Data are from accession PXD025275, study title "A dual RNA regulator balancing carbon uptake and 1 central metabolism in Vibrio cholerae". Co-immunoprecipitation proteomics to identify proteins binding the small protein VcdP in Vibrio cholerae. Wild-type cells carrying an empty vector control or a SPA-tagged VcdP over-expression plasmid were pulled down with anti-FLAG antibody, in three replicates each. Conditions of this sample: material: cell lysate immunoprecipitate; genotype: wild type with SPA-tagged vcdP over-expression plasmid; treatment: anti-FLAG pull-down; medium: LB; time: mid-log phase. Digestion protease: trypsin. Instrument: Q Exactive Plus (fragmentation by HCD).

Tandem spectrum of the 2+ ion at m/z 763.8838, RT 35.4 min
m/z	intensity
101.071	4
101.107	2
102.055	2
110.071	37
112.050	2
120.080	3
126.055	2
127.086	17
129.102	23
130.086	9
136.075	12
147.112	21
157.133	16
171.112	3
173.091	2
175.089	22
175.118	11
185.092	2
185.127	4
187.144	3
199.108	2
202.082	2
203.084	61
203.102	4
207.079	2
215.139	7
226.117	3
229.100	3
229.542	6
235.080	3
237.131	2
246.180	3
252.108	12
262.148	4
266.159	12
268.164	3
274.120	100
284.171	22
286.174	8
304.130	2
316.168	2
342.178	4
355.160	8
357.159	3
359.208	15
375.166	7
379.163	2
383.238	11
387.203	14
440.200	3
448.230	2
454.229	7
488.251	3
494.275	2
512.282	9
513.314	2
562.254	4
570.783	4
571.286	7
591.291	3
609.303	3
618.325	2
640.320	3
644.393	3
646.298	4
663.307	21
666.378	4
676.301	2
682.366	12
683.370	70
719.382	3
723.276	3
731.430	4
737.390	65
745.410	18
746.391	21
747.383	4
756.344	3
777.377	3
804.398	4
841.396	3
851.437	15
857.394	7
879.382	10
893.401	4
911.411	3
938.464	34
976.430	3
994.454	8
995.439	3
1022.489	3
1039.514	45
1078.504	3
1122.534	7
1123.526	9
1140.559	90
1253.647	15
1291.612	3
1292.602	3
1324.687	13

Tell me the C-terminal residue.
K, lysine.

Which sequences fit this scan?
AMAITTSNPQEVHK (0.99)

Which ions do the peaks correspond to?
274.120 -> b3 | 1140.559 -> y10 | 737.390 -> y6 | 203.084 -> b2 | 1039.514 -> y9 | 110.071 -> imm. H | 938.464 -> y8 | 129.102 -> y1-18 | 284.171 -> y2 | 175.089 -> a2 | 147.112 -> y1 | 157.133 -> int AI-28 | 851.437 -> y7 | 359.208 -> a4 | 1253.647 -> y11 | 387.203 -> b4 | 1324.687 -> y12 | 266.159 -> y2-18 | 383.238 -> y3 | 512.282 -> y4 | 130.086 -> y1-17 | 1123.526 -> y10-17 | 286.174 -> int AIT | 355.160 -> int PQE | 571.286 -> b6-18 | 215.139 -> int IT | 454.229 -> int PQEV | 185.127 -> int AI | 101.071 -> imm. Q | 203.102 -> int TT | 570.783 -> y10(2+) | 1022.489 -> y9-17 | 488.251 -> b5 | 268.164 -> int AIT-18 | 187.144 -> int IT-28 | 226.117 -> int PQ | 719.382 -> y6-18 | 316.168 -> int MAI | 494.275 -> y4-18 | 185.092 -> int TT-18 | 618.325 -> y11-18(2+) | 202.082 -> int SN | 102.055 -> imm. E | 101.107 -> imm. K

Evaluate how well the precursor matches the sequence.
Error -1.9 ppm vs. calculated m/z 763.8852.

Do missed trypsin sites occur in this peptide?
None present.

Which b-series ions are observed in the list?
b2, b3, b4 and b5.